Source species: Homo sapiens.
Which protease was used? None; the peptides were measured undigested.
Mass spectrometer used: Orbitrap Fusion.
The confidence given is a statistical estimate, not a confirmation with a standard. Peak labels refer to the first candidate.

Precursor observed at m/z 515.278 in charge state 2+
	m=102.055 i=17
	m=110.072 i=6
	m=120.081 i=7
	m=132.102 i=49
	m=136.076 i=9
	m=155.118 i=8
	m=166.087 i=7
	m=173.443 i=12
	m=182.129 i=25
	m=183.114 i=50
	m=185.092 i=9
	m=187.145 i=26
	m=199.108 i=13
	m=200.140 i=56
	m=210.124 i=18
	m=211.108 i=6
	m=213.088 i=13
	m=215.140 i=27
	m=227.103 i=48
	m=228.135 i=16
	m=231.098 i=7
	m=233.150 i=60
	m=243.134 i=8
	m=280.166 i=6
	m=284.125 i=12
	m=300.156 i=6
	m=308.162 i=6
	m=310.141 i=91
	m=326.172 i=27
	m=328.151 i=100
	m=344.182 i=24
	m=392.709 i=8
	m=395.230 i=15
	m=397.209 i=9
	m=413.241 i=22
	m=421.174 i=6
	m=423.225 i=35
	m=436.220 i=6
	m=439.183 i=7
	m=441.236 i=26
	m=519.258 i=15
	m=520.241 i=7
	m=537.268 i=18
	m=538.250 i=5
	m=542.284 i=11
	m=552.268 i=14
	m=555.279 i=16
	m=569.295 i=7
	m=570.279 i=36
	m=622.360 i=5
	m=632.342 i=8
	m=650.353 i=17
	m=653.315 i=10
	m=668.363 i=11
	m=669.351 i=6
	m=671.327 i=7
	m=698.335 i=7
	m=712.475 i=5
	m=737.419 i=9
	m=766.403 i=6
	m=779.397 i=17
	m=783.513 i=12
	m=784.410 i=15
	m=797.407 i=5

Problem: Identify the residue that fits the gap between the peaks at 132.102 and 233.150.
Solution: Delta = 101.048; match: threonine (T) (residue mass 101.048).

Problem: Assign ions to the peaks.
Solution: 132.102: y1, 233.150: y2, 228.135: b2, 555.279: b5, 668.363: b6, 797.407: b7, 215.140: y2-H2O, 344.182: y3-H2O, 784.410: y7-H2O, 210.124: b2-H2O, 211.108: b2-NH3, 308.162: b3-NH3, 436.220: b4-H2O, 537.268: b5-H2O, 538.250: b5-NH3, 650.353: b6-H2O, 779.397: b7-H2O, 200.140: a2, 310.141: int(PET-H2O), 326.172: int(VPE), 328.151: int(PET), 441.236: int(PETI), 570.279: int(PETIE), 671.327: int(PETIET), 102.055: imm. E

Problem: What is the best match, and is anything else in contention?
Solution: QVPETIETL 0.99

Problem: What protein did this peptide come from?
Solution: Phospholipid-transporting ATPase IA (ATP8A1, Q9Y2Q0), residues 666 to 674.

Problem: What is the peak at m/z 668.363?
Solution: The peak at m/z 668.363 is the ion b6, which here means the first 6 residues (QVPETI), charge 1+.

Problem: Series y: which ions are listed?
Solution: y1 and y2.

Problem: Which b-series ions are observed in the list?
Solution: b2, b5, b6 and b7.